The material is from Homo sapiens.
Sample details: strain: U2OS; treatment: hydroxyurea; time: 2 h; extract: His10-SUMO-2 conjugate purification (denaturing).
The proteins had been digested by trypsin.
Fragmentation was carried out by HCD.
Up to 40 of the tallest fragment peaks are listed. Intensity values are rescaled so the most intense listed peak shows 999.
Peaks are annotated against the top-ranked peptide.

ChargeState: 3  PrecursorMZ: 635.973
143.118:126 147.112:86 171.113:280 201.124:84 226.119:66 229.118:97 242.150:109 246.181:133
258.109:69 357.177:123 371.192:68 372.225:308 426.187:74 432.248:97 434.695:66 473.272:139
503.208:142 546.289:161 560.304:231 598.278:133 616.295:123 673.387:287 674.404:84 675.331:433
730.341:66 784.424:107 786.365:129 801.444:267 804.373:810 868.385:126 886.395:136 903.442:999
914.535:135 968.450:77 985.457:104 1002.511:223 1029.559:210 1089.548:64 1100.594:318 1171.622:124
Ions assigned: 147.112 = y_1, 201.124 = internal VE-CO, 229.118 = internal VE, 246.181 = y_2, 432.248 = y_4, 503.208 = b_5, 546.289 = y_5, 598.278 = b_6-H2O, 616.295 = b_6, 675.331 = y_6, 730.341 = b_7, 786.365 = y_7-H2O, 804.373 = y_7, 886.395 = b_9-H2O, 903.442 = y_8, 985.457 = b_10-H2O, 1002.511 = y_9, 1089.548 = y_10
Candidate: ASQDTINSSVVEENGEVK
Chance of being right: 0.99
Modifications: none
Theoretical neutral mass: 1904.8963 Da
Matched intensity: 54%
From protein: PR domain zinc finger protein 2 (PRDM2, Q13029)
Organism: Homo sapiens
Neutral mass: 1904.897 Da
Order not shown by the fragments: A1-T5, G15-E16